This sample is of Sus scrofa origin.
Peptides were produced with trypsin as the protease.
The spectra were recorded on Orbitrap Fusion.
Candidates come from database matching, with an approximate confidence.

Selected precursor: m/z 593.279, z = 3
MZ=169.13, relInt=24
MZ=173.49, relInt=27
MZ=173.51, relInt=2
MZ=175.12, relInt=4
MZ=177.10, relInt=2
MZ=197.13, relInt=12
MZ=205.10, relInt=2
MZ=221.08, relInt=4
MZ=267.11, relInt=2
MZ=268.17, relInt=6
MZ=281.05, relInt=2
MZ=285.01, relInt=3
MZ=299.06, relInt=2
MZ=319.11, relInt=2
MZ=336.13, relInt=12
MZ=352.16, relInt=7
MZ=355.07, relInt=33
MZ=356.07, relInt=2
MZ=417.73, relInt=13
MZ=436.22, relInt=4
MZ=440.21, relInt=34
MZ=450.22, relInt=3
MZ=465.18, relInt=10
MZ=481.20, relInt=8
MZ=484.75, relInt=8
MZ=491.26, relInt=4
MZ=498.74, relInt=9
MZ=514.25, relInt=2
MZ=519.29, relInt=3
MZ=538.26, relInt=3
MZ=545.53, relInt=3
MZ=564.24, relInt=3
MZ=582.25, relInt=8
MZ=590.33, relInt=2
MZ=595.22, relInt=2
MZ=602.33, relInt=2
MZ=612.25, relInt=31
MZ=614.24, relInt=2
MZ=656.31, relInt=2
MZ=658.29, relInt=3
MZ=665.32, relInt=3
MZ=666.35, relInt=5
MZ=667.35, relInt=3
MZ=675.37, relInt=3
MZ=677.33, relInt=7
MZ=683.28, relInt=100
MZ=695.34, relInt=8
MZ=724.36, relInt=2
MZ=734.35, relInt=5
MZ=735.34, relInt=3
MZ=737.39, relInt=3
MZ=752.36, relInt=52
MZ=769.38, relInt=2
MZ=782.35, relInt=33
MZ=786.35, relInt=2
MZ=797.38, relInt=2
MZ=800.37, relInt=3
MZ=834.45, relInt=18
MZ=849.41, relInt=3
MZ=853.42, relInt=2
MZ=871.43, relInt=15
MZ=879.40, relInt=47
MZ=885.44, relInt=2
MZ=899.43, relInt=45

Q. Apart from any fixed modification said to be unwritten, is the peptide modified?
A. Yes; carboxymethylation on C14.

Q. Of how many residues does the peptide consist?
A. It has 15 residues.

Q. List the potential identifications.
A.
#1 DVHETLGFPVAFEC[Carboxymethyl]R: very strong

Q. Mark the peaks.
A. y1 at 175.12, y2 at 336.13, y3 at 465.18, y4 at 612.25, y5 at 683.28, y6 at 782.35, y7 at 879.40, y7++ at 440.21, b3 at 352.16, b4 at 481.20, b5 at 582.25, b6 at 695.34, b7 at 752.36, b8 at 899.43, b8++ at 450.22, b9++ at 498.74, y2-NH3 at 319.11, y4-NH3 at 595.22, b5-H2O at 564.24, b6-H2O at 677.33, b7-H2O at 734.35, a7 at 724.36, a8 at 871.43, int. PV-CO at 169.13, int. GF-CO at 177.10, int. PV at 197.13, int. GF at 205.10, int. HE at 267.11, int. PVA at 268.17

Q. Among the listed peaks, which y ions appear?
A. y1, y2, y3, y4, y5, y6 and y7.

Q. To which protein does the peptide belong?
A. Titin (A0A480SN35), residues 2591 to 2605; the same sequence is also encoded elsewhere (other genes: 1).